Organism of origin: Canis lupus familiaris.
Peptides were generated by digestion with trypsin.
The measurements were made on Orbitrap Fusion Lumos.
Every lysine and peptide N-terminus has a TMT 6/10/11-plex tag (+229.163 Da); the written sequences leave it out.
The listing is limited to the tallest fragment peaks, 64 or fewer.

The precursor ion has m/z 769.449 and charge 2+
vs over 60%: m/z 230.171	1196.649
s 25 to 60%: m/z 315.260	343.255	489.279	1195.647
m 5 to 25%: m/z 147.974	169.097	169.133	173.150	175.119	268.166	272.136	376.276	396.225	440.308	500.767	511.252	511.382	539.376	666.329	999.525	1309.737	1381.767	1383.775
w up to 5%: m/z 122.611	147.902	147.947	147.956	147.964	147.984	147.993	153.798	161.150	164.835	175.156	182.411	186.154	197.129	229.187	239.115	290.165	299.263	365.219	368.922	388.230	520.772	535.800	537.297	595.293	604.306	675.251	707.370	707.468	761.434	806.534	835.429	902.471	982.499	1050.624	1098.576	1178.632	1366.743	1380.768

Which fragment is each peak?
tag ion (230.17), b1 (343.26), a1 (315.26), y4 (489.28), y11 (1195.65), y9 (999.53), b3 (539.38), y1 (175.12), b2 (440.31), int PAVQD (511.25), int VPA (268.17), int PA (169.10), int PV-CO (169.13), a3 (511.38), int PAVQ (396.23), y2-NH3 (272.14), y5 (604.31), b6 (806.53), y8 (902.47), y9-NH3 (982.50), y3 (388.23), int PVPA (365.22), int PV (197.13), b5 (707.47)

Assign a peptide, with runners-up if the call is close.
LPVPAVQDTVNR (0.99)

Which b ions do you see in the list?
b1, b2, b3, b5 and b6.

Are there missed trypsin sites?
Missed sites: 0.

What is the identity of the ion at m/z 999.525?
Ion y9 is the peak at m/z 999.525: the last 9 residues (PAVQDTVNR), charge 1+.